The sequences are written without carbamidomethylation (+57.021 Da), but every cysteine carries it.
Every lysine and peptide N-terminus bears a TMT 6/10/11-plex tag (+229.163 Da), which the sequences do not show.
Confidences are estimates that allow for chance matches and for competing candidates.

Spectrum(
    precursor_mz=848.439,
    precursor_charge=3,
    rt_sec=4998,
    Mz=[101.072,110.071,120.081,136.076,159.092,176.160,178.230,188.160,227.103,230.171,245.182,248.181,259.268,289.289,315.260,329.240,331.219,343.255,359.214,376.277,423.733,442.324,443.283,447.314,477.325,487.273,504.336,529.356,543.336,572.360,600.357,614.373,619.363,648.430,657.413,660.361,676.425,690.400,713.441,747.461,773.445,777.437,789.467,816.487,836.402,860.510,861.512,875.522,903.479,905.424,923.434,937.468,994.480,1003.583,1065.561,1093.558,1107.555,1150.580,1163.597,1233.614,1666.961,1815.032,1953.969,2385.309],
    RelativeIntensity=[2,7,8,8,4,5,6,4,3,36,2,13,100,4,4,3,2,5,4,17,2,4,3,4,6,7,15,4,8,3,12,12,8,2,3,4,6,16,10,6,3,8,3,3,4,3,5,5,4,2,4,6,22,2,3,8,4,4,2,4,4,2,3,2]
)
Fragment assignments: 376.277 is y1+; 447.314 is y2+; 504.336 is y3+; 619.363 is y4+; 690.400 is y5+; 789.467 is y6+; 329.240 is b1+; 543.336 is b3+; 614.373 is b4+; 777.437 is b5+; 937.468 is b6+; 994.480 is b7+; 1093.558 is b8+; 1150.580 is b9+; 1233.614 is b10-H2O+; 1065.561 is a8+; 136.076 is imm. Y; 159.092 is imm. W; 230.171 is whole tag
Top candidate: VVDAYCGVGTIGM[Oxidation]WVADGAK
Posterior probability: 99%
Molecular formula: C107[13C]8H181N25[15N]2O33S2 | Theoretical neutral mass: 2542.2966 Da | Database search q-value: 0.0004 | Taxon: Bacillus subtilis | Observed mass: 2542.295 Da

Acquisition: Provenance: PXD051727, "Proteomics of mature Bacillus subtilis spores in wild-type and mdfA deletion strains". The sample was taken from Bacillus subtilis PY79. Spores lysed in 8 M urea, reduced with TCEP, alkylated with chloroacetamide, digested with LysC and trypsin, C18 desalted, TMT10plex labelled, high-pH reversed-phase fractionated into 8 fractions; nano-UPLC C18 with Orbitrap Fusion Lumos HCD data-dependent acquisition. Sample conditions: strain: PY79; material: mature spores; extract: high pH reversed-phase peptide fraction; fraction: 5. Proteins were digested with trypsin.